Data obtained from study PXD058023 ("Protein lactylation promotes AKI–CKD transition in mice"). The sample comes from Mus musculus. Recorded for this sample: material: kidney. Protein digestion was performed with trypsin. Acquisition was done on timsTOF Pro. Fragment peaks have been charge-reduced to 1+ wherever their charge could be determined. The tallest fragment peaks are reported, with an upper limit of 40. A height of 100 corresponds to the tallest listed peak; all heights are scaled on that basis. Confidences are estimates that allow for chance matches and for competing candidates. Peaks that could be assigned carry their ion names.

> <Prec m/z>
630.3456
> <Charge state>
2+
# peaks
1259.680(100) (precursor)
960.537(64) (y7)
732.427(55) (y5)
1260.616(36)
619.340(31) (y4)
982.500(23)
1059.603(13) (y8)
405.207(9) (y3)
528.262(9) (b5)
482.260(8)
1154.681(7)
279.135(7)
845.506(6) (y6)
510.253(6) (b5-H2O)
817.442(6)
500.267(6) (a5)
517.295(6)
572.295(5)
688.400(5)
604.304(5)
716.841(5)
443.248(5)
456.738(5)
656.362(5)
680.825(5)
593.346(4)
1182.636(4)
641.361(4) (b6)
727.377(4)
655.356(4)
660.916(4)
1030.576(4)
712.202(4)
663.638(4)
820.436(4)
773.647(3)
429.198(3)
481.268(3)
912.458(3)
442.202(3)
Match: EAVDILK[hydroxyisobutyryl]TER
Confidence: fairly confident
Not ruled out: nothing close
Formula: C54H94N14O20
Monoisotopic mass: 1258.6769 Da
Precursor error: -0.2 ppm